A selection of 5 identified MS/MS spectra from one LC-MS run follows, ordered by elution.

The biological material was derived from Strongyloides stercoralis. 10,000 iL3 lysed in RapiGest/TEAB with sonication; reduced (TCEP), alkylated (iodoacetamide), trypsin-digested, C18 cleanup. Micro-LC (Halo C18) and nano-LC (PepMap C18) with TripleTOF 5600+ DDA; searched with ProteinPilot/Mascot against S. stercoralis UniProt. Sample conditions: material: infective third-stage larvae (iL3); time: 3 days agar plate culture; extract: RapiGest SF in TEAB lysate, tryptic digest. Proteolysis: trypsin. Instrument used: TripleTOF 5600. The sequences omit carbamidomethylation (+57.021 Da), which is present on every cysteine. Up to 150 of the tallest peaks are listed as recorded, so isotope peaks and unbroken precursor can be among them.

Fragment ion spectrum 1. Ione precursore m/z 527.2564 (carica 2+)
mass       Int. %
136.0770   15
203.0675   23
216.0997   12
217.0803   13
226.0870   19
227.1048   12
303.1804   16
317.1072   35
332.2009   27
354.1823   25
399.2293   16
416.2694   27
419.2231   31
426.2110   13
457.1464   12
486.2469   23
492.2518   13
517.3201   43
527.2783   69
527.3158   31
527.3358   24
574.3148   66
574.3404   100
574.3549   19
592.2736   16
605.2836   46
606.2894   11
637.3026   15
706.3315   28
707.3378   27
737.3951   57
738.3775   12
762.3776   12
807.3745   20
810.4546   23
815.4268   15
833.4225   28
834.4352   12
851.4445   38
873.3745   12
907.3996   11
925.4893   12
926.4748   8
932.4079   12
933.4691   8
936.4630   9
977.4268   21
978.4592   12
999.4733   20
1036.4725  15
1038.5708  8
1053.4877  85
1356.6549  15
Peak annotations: y2 at 303.1804 | y3 at 416.2694 | y4 at 517.3201 | y5 at 574.3404 | y6 at 737.3951 | y7 at 851.4445 | b2 at 203.0675 | b3 at 317.1072 | y3-NH3 at 399.2293 | y7-H2O at 833.4225 | immonium Y at 136.0770
Candidates:
1. SDNYGTIQR	99%
Mass error: +9.1 ppm; Share of listed intensity explained: 31%; Observed mass: 1052.498 Da

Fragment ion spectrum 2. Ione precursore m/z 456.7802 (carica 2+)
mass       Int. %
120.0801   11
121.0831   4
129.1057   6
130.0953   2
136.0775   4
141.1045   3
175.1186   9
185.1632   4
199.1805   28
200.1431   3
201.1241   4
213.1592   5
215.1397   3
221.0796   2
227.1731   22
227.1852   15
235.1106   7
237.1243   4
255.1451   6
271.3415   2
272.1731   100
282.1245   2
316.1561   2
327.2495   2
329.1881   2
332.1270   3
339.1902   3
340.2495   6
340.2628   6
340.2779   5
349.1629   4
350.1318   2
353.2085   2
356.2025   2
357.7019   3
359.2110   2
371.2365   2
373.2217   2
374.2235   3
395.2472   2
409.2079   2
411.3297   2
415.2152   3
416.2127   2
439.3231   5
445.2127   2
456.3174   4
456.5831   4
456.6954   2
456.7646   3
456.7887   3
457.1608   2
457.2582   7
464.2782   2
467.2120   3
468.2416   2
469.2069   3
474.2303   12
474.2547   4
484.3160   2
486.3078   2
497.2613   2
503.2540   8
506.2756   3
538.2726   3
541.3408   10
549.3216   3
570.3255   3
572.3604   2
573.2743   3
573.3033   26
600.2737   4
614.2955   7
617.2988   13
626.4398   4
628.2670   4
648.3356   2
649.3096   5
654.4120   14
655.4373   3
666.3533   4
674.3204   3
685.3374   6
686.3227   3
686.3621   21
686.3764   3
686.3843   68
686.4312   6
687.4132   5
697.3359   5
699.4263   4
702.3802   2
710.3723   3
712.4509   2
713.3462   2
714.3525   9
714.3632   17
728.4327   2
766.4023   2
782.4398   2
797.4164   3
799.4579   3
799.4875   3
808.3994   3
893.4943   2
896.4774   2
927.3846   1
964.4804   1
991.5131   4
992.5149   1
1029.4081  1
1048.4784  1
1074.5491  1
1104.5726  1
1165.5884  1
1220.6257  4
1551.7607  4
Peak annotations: y1 at 175.1186 | y2 at 272.1731 | y4 at 474.2303 | y5 at 573.3033 | y6 at 686.3843 | y7 at 799.4579 | b2 at 227.1731 | b3 at 340.2628 | b4 at 439.3231 | y2-NH3 at 255.1451 | y7-NH3 at 782.4398 | a2 at 199.1805 | a4 at 411.3297 | internal-IV-CO at 185.1632 | internal-IV at 213.1592 | internal-IVSD at 415.2152
Candidates:
1. LIIVSDPR	99%
Mass error: +2.0 ppm; Share of listed intensity explained: 43%; Organism: Strongyloides stercoralis; Observed mass: 911.546 Da

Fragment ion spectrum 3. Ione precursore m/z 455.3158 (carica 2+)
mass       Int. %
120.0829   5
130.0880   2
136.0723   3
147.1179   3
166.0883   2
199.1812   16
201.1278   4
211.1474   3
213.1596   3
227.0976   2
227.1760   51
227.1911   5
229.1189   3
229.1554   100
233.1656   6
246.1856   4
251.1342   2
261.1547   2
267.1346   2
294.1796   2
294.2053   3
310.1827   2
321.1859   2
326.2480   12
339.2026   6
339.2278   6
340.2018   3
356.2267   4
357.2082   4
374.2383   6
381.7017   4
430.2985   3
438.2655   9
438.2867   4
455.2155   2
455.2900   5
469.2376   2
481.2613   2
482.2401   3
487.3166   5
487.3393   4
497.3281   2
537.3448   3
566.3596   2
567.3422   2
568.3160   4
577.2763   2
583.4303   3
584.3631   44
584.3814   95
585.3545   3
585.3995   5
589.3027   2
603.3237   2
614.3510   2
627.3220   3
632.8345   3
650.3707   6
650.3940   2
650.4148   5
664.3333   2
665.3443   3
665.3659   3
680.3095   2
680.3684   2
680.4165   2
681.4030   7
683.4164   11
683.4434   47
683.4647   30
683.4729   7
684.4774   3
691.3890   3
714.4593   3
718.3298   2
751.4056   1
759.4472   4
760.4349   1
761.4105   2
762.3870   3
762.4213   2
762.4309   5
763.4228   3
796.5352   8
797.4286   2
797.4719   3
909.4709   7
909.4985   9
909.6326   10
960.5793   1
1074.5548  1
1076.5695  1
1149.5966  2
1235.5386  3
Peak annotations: y2 at 246.1856 | y3 at 374.2383 | y4 at 487.3166 | y5 at 584.3814 | y6 at 683.4434 | y7 at 796.5352 | b2 at 227.1760 | b3 at 326.2480 | y1-NH3 at 130.0880 | y2-NH3 at 229.1554 | y3-NH3 at 357.2082 | y5-NH3 at 567.3422 | a2 at 199.1812 | internal-PL at 211.1474 | internal-LV at 213.1596 | internal-PLQ at 339.2026
Candidates:
1. LLVPLQVK	99%
Mass error: +12.3 ppm; Share of listed intensity explained: 53%; Organism: Strongyloides stercoralis; Observed mass: 908.617 Da

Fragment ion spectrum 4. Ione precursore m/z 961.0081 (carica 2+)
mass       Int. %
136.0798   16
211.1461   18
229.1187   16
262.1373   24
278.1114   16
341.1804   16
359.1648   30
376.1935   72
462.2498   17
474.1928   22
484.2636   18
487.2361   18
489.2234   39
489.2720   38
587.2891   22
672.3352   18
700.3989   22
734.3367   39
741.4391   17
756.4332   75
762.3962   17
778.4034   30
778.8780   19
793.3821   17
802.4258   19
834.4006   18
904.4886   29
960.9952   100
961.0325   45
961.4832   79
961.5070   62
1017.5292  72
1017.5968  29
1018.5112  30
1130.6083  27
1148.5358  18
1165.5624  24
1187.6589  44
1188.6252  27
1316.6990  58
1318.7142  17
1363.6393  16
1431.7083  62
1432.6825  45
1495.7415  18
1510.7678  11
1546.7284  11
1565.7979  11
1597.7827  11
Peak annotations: y2 at 262.1373 | y4 at 489.2720 | y7 at 756.4332 | y9 at 1017.5292 | y10 at 1130.6083 | y11 at 1187.6589 | y12 at 1316.6990 | y13 at 1431.7083 | b7 at 734.3367 | b11 at 1165.5624 | b14 at 1432.6825 | b4-H2O at 359.1648 | b6-H2O at 587.2891 | b11-NH3 at 1148.5358 | parent^2 at 960.9952 | internal-PL at 211.1461 | internal-LD at 229.1187 | internal-GYG at 278.1114
Candidates:
1. VGYGLDEGINFGPLINDK	90%
Mass error: +20.2 ppm; Share of listed intensity explained: 48%; Organism: Strongyloides stercoralis; Observed mass: 1920.002 Da

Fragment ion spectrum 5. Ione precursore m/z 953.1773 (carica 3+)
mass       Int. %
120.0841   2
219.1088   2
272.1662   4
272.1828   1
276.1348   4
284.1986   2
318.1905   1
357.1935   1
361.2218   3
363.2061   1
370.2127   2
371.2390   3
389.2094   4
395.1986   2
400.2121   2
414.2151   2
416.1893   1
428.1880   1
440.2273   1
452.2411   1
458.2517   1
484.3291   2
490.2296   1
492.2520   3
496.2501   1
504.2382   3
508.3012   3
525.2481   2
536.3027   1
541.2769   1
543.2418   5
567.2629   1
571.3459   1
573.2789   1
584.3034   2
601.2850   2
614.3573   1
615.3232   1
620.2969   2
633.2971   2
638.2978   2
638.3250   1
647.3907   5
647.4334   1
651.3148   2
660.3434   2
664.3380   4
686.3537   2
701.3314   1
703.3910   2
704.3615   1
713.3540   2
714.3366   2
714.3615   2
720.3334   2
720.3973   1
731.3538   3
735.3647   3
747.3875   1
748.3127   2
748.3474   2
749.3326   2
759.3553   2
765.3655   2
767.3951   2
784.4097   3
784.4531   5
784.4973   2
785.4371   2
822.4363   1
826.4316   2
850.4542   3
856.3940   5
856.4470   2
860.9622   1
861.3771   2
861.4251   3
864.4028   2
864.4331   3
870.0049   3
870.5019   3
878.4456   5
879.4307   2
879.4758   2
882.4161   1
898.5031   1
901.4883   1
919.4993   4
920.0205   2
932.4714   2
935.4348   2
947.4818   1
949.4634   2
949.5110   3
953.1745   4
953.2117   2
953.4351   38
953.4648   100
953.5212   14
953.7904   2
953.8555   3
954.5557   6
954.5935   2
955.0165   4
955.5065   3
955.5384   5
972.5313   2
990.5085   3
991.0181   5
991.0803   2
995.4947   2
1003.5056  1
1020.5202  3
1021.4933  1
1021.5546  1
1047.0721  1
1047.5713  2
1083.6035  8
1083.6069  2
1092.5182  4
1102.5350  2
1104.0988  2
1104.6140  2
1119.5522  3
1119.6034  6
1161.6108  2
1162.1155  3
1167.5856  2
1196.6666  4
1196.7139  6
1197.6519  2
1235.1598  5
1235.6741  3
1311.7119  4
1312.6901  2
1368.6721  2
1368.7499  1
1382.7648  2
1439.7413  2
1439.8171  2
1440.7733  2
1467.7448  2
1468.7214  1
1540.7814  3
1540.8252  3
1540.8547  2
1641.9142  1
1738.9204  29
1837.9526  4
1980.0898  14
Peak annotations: y3 at 371.2390 | y4 at 484.3291 | y5 at 647.3907 | y6 at 784.4531 | y9 at 1083.6035 | y10 at 1196.6666 | y11 at 1311.7119 | y12 at 1382.7648 | y13 at 1439.7413 | y13^2 at 720.3973 | y14 at 1540.8252 | y16 at 1738.9204 | y17 at 1837.9526 | y17^2 at 919.4993 | y18^2 at 955.0165 | y19 at 1980.0898 | y20^2 at 1047.0721 | y21^2 at 1104.0988 | y22^2 at 1161.6108 | y23^2 at 1235.1598 | b2 at 219.1088 | b3 at 276.1348 | b6 at 651.3148 | b7 at 765.3655 | b8 at 878.4456 | b9 at 949.4634 | b10 at 1020.5202 | b11 at 1119.6034 | y16-H2O^2 at 860.9622 | b6-H2O at 633.2971 | b7-NH3 at 748.3474 | b8-NH3 at 861.4251 | b9-NH3 at 932.4714 | b10-NH3 at 1003.5056 | a8 at 850.4542 | parent-NH3^3 at 947.4818 | parent^3 at 953.1745 | internal-NIAA at 370.2127 | internal-IHY at 414.2151 | internal-LFDN at 490.2296 | internal-PTTGAD at 543.2418 | immonium F at 120.0841 | y20^2 isotope at 1047.5713 | y22^2 isotope at 1162.1155
Candidates:
1. FAGLFDNIAAVPTTGADLEGIHYIVPR	99%
Mass error: +10.2 ppm; Share of listed intensity explained: 31%; Observed mass: 2856.510 Da